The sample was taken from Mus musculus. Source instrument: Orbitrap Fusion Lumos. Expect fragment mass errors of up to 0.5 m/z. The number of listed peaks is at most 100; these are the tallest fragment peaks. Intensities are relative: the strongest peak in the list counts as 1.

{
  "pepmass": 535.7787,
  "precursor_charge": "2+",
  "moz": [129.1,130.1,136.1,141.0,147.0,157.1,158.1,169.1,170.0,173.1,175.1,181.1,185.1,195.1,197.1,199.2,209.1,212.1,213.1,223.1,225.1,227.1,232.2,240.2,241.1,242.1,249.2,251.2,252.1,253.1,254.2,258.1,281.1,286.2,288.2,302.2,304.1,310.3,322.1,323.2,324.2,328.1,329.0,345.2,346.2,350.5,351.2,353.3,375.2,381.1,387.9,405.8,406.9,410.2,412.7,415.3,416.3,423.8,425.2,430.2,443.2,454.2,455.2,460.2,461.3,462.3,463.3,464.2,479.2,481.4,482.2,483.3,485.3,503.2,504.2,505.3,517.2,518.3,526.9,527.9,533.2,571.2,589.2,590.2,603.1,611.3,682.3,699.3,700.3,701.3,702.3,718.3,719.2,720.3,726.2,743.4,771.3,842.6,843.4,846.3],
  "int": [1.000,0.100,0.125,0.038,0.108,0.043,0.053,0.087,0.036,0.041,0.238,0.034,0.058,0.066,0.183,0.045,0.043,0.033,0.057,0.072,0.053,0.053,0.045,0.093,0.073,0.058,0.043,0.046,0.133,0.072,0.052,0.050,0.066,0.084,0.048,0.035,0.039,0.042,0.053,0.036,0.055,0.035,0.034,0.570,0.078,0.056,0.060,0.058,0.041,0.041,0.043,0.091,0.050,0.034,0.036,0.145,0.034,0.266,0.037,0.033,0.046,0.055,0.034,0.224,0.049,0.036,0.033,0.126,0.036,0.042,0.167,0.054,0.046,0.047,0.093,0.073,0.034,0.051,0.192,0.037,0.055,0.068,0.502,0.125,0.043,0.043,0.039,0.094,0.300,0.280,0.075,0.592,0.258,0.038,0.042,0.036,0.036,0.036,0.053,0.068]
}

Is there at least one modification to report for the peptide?
Yes: ammonia loss on the N-terminus.

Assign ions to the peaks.
175.1 → y1
288.2 → y2
345.2 → y3
460.2 → y4
589.2 → y5
718.3 → y6
846.3 → y7
423.8 → y7^2
225.1 → b2
482.2 → b4
611.3 → b5
726.2 → b6
157.1 → y1-H2O
158.1 → y1-NH3
328.1 → y3-NH3
443.2 → y4-NH3
571.2 → y5-H2O
286.2 → y5-H2O^2
700.3 → y6-H2O
464.2 → b4-H2O
197.1 → a2
526.9 → prec-H2O^2
461.3 → y4 isotope
483.3 → b4 isotope
590.2 → y5 isotope
719.2 → y6 isotope

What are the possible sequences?
(-nh3)-QLKEEDGLR, probability 0.99